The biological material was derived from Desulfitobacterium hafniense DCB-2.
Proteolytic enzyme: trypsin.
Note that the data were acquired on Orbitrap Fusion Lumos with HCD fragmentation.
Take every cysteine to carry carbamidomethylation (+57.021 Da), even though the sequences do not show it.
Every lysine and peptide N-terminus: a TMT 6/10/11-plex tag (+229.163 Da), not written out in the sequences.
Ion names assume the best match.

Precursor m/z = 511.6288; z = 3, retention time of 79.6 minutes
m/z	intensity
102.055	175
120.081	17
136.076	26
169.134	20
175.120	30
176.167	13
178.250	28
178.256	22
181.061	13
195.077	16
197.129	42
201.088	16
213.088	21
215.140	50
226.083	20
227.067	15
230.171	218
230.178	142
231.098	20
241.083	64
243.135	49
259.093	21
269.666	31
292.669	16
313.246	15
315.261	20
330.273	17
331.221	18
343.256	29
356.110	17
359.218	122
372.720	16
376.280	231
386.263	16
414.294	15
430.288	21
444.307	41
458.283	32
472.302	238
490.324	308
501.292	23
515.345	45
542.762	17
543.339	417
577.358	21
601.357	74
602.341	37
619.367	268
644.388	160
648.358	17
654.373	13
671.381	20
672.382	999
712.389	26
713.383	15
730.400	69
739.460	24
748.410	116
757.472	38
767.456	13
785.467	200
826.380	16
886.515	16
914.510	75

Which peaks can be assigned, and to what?
m/z 376.28: y1 +K
m/z 490.32: y2 +N
m/z 619.37: y3 +E
m/z 748.41: y4 +E
m/z 359.22: b1 +E
m/z 472.30: b2 +L
m/z 543.34: b3 +A
m/z 672.38: b4 +E
m/z 785.47: b5 +L
m/z 914.51: b6 +E
m/z 601.36: y3-H2O
m/z 602.34: y3-NH3
m/z 730.40: y4-H2O
m/z 654.37: b4-H2O
m/z 767.46: b5-H2O
m/z 331.22: a1
m/z 444.31: a2
m/z 515.35: a3
m/z 644.39: a4
m/z 757.47: a5
m/z 886.52: a6
m/z 201.09: int AE
m/z 215.14: int EL-CO
m/z 231.10: int EE-CO
m/z 241.08: int EE-H2O
m/z 243.14: int EL
m/z 259.09: int EE
m/z 102.06: imm. E
m/z 230.17: tag ion

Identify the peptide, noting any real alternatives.
ELAELEENK (90%)

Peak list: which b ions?
b1, b2, b3, b4, b5 and b6.

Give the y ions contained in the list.
y1, y2, y3 and y4.